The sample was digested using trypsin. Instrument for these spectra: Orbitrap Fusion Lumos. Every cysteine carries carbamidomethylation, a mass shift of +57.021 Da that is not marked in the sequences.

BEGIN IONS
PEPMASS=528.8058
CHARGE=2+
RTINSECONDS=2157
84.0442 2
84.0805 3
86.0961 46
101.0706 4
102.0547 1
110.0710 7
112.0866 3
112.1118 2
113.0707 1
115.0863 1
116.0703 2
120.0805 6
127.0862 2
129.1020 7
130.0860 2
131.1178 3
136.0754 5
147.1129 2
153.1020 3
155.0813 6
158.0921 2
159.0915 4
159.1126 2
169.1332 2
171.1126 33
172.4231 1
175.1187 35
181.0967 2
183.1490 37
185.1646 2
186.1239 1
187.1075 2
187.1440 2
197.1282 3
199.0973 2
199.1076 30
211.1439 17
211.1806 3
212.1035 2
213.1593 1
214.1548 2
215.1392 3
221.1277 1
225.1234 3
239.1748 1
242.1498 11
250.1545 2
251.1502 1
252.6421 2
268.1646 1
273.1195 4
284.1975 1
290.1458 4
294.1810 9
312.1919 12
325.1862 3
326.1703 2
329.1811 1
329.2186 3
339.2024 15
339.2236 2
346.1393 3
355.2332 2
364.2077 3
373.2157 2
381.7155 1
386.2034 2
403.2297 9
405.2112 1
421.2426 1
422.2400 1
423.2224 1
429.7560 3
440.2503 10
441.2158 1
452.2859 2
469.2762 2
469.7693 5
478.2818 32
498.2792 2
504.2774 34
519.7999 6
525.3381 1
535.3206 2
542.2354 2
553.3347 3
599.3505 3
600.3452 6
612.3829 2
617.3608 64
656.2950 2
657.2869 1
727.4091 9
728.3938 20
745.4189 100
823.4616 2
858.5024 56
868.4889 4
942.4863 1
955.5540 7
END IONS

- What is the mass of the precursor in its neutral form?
  Taking the proton mass 1.00728 off the m/z and then multiplying by 2 gives 1055.597 Da.

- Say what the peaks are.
  - 175.1187: y1
- 290.1458: y2
- 403.2297: y3
- 504.2774: y4
- 252.6421: y4++
- 617.3608: y5
- 745.4189: y6
- 373.2157: y6++
- 858.5024: y7
- 429.7560: y7++
- 955.5540: y8
- 478.2818: y8++
- 199.1076: b2
- 312.1919: b3
- 440.2503: b4
- 553.3347: b5
- 158.0921: y1-NH3
- 273.1195: y2-NH3
- 386.2034: y3-NH3
- 599.3505: y5-H2O
- 727.4091: y6-H2O
- 728.3938: y6-NH3
- 364.2077: y6-H2O++
- 421.2426: y7-NH3++
- 469.2762: y8-H2O++
- 469.7693: y8-NH3++
- 181.0967: b2-H2O
- 294.1810: b3-H2O
- 422.2400: b4-H2O
- 423.2224: b4-NH3
- 535.3206: b5-H2O
- 171.1126: a2
- 284.1975: a3
- 525.3381: a5
- 519.7999: prec-H2O++
- 183.1490: internal PI-CO
- 187.1440: internal LT-CO
- 197.1282: internal LT-H2O
- 211.1439: internal PI
- 214.1548: internal IQ-CO
- 215.1392: internal LT
- 242.1498: internal IQ
- 339.2024: internal PIQ
- 355.2332: internal IQL
- 452.2859: internal PIQL
- 84.0442: Q-NH3 immonium
- 86.0961: L/I immonium
- 101.0706: Q immonium
- 112.0866: R-NH3 immonium

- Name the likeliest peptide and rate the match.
  TPIQLTLDR
Reliability: very strong, 99%

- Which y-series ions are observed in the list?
  y1, y2, y3, y4, y5, y6, y7 and y8.